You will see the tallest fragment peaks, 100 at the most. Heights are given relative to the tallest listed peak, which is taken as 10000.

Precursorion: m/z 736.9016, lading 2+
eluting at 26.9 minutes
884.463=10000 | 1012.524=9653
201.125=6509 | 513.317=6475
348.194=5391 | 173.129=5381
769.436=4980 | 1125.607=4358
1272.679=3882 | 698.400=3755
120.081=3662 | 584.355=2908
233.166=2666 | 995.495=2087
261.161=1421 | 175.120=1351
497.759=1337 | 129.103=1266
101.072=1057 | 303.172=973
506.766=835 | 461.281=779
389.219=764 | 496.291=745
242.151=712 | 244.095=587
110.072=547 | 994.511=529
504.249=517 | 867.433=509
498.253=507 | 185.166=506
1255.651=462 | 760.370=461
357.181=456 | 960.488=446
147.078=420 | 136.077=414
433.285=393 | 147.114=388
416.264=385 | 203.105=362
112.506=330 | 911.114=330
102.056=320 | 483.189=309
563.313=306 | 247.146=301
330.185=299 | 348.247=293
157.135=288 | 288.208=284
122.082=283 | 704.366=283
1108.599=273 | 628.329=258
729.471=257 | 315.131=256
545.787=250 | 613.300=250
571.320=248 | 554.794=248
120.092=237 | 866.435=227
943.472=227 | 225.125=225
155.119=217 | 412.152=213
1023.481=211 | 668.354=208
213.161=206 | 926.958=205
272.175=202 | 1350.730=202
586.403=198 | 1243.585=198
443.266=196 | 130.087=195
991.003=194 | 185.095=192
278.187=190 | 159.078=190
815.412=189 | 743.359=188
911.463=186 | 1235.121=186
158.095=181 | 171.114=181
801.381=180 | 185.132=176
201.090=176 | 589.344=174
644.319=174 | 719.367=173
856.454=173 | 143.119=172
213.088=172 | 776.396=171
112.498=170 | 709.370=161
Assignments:
| m/z | ion |
|---|---|
| 175.120 | y1 +R |
| 288.208 | y2 +I |
| 416.264 | y3 +Q |
| 513.317 | y4 +P |
| 584.355 | y5 +A |
| 698.400 | y6 +N |
| 769.436 | y7 +A |
| 884.463 | y8 +D |
| 1012.524 | y9 +Q |
| 506.766 | y9(2+) |
| 1125.607 | y10 +L |
| 563.313 | y10(2+) |
| 1272.679 | y11 +F |
| 201.125 | b2 +TV |
| 348.194 | b3 +F |
| 461.281 | b4 +L |
| 589.344 | b5 +Q |
| 704.366 | b6 +D |
| 960.488 | b9 +ANA |
| 158.095 | y1-17 |
| 496.291 | y4-17 |
| 867.433 | y8-17 |
| 994.511 | y9-18 |
| 995.495 | y9-17 |
| 497.759 | y9-18(2+) |
| 498.253 | y9-17(2+) |
| 554.794 | y10-17(2+) |
| 1255.651 | y11-17 |
| 628.329 | y11-17(2+) |
| 330.185 | b3-18 |
| 443.266 | b4-18 |
| 173.129 | a2 |
| 433.285 | a4 |
| 233.166 | internal FL-28 |
| 242.151 | internal LQ |
| 244.095 | internal QD |
| 247.146 | internal VF |
| 261.161 | internal FL |
| 315.131 | internal QDA |
| 357.181 | internal LQD |
| 389.219 | internal FLQ |
| 504.249 | internal FLQD |
| 101.072 | imm Q |
| 120.081 | imm F |
Best match: TVFLQDANAPQIR
P(correct): 0.99
PTMs: none; Formula: C65H105N19O20; Backbone bonds with an ion: 11 of 12; Precursor neutral mass: 1471.789 Da; Order not shown by the fragments: T1-V2

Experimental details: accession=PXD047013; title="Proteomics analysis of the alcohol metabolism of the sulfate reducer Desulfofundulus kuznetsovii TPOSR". The origin of the sample is Desulfofundulus sp. TPOSR. Digestion: trypsin. Instrument = Orbitrap Exploris 480; fragmentation = HCD.